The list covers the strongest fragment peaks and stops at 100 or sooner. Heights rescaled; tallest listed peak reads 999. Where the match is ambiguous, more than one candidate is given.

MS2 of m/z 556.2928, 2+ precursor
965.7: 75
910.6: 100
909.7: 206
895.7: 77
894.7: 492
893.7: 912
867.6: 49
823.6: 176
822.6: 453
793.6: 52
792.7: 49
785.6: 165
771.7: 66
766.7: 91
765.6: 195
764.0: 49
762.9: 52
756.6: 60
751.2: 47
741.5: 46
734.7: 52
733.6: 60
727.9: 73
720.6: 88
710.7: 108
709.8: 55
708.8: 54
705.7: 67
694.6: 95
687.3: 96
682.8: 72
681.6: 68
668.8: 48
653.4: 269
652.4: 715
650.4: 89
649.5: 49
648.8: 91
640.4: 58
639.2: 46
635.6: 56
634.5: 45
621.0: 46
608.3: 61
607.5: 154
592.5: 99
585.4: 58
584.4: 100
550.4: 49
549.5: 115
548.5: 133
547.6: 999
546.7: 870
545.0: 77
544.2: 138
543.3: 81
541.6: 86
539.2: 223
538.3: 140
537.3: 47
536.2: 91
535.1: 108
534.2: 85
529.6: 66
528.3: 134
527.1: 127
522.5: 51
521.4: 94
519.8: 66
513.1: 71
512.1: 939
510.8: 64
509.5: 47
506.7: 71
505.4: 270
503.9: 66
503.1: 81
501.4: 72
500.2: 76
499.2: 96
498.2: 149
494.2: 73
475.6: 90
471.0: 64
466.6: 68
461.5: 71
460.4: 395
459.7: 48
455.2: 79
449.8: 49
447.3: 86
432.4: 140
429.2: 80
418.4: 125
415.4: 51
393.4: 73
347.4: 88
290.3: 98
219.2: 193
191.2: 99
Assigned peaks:
418.4	y4
505.4	y5 +S
652.4	y6 +F
822.6	y8 +GL
893.7	y9 +A
219.2	b2 +AF
290.3	b3 +A
460.4	b5 +GL
607.5	b6 +F
694.6	b7 +S
965.7	b10 +AEA
634.5	y6-H2O
635.6	y6-NH3
512.1	y10-H2O^2
191.2	a2
347.4	y3 or b4
765.6	y7 or b8
547.6	p-H2O^2
461.5	b5+i
608.3	b6+i
653.4	y6+i
823.6	y8+i
First choice: AFAGLFSAEAK
Confidence in the match: 0.99
Modifications: none; Chemical formula: C52H78N12O15; Calculated mass: 1110.5710 Da; Error: +0.1 ppm; Bonds covered: 6 of 10; Observed mass: 1110.571 Da

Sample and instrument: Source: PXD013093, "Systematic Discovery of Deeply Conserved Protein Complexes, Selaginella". Sample organism: Selaginella moellendorffii. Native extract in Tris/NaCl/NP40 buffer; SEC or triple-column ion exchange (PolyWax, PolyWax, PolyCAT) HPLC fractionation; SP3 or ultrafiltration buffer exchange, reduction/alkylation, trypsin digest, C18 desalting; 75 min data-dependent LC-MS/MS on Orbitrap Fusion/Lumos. Recorded for this sample: run type: fraction series; material: green tissue; extract: native protein extract, size exclusion chromatography; fraction: SEC fraction 04. Proteolytic enzyme: trypsin. MS used: Orbitrap Fusion Lumos. Expect fragment mass errors of up to 0.5 m/z.